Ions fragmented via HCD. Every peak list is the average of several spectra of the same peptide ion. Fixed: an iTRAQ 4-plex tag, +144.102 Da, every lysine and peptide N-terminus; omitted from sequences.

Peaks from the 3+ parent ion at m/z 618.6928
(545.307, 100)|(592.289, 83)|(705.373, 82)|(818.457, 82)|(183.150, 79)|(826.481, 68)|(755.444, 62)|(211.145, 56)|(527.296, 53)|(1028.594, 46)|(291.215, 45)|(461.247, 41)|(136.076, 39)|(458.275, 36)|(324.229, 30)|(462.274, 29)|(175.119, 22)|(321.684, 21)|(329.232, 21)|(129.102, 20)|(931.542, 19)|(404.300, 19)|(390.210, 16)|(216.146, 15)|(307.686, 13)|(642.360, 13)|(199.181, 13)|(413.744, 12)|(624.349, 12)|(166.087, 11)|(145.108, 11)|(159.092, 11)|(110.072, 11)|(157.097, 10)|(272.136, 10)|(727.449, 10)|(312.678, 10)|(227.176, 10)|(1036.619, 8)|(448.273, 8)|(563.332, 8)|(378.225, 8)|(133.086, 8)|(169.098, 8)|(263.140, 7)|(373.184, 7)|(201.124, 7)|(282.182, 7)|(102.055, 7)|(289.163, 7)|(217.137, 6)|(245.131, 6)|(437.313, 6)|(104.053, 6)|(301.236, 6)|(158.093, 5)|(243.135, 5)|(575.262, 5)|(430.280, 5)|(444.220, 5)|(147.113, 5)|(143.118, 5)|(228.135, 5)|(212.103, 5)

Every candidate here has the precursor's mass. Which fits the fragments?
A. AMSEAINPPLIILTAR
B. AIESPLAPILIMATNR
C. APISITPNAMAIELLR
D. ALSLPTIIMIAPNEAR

Option B. How many b and y ions match? 2 for A, 17 for B, 3 for C and 5 for D.

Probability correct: 99%
Matched peaks: [(545.307, "b4"), (592.289, "y5"), (705.373, "y6"), (818.457, "y7"), (183.150, "int(PL-CO)"), (826.481, "b7"), (755.444, "b6"), (211.145, "int(PL)"), (527.296, "b4-H2O"), (1028.594, "y9"), (461.247, "y4"), (458.275, "b3"), (324.229, "int(PIL)"), (175.119, "y1"), (329.232, "b2"), (931.542, "y8"), (390.210, "y3"), (216.146, "b1"), (642.360, "b5"), (199.181, "int(IL-CO)"), (624.349, "b5-H2O"), (145.108, "intact tag"), (272.136, "y2-NH3"), (727.449, "a6"), (227.176, "int(IL)"), (1036.619, "b9"), (169.098, "int(AP)"), (373.184, "y3-NH3"), (282.182, "int(PLA)"), (102.055, "imm E"), (289.163, "y2"), (217.137, "int(IM-CO)"), (245.131, "int(IM)"), (437.313, "int(PILI)"), (104.053, "imm M"), (301.236, "a2"), (158.093, "y1-NH3"), (243.135, "int(IE)"), (575.262, "y5-NH3"), (430.280, "a3"), (444.220, "y4-NH3")]